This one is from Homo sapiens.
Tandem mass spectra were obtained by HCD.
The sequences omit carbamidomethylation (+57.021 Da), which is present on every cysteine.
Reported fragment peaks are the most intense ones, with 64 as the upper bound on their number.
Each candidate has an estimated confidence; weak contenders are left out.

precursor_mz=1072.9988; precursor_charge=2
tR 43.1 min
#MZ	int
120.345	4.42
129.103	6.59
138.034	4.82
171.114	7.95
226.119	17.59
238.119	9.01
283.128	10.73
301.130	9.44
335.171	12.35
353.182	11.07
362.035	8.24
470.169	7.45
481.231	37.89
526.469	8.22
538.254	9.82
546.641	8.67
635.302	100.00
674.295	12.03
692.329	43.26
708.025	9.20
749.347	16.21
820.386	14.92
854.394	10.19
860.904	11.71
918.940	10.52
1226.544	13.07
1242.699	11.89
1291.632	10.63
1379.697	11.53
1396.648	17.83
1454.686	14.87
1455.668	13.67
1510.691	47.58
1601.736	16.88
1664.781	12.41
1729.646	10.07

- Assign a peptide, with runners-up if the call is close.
  1) DKNWFYKEDVAGGPGPTTY | 98%

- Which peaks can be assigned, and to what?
  - 171.11: internal VA
- 226.12: b2-H2O
- 283.13: y2
- 301.13: internal NW
- 353.18: internal PGPT
- 481.23: y4
- 538.25: y5
- 635.30: y6
- 674.30: b5-NH3
- 692.33: y7
- 749.35: y8
- 820.39: y9
- 854.39: b6
- 1226.54: b9
- 1291.63: y13
- 1396.65: b11
- 1454.69: y14
- 1510.69: b13
- 1601.74: y15
- 1664.78: b15

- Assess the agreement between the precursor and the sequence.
  The computed m/z is 1072.9998; the error is therefore -0.9 ppm.

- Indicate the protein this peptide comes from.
  Protein CIMAP1C (CIMAP1C, Q8IXM7), residues 186 to 204.

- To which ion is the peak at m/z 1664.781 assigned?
  m/z 1664.781 is b15: the first 15 residues (DKNWFYKEDVAGGPG), charge 1+.